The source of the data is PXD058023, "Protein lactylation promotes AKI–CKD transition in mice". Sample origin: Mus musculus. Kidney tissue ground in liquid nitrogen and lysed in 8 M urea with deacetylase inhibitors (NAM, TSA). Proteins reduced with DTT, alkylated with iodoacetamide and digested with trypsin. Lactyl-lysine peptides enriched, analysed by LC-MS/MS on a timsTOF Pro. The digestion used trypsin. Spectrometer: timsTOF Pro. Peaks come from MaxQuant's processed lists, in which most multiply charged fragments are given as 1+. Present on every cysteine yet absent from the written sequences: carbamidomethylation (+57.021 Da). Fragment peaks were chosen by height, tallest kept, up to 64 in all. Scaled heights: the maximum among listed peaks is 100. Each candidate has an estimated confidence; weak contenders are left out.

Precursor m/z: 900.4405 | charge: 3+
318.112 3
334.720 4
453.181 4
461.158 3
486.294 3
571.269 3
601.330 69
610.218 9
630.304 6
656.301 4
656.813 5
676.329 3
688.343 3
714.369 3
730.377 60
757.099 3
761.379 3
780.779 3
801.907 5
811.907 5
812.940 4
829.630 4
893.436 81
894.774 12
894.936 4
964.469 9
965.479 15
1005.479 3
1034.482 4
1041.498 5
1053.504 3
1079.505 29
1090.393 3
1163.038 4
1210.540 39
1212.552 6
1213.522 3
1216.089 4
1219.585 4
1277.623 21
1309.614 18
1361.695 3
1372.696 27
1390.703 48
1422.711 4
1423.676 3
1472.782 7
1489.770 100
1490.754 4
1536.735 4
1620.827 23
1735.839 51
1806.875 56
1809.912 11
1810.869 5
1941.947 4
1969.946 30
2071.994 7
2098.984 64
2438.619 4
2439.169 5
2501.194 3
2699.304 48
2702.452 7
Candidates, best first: {"SIAK[+86.0368]FFDHSGTLVMDAYEPEISR": "fairly confident, 90%"}
Modifications: hydroxyisobutyrylation on K4
Chemical formula: C121H183N29O39S
Theoretical neutral mass: 2698.2949 Da
Intensity explained: 83%
Bond coverage: 11 of 22
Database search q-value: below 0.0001
From protein: Signal peptidase complex subunit 2 (Spcs2, Q9CYN2)
Protein positions: 192-214
Taxon: Mus musculus
Peaks accounted for:
318.112,int(MDA)
486.294,b4
601.330,y5
630.304,b11-H2O++
730.377,y6
801.907,b14-H2O++
893.436,y7
894.774,prec-NH3+++
894.936,b16-H2O++
964.469,y8
1079.505,y9
1163.038,b20++
1210.540,y10
1219.585,b21++
1277.623,b11
1309.614,y11
1372.696,b12-H2O
1390.703,b12
1422.711,y12
1489.770,b13
1620.827,b14
1735.839,b15
1806.875,b16
1941.947,a17
1969.946,b17
2098.984,b18
2699.304,prec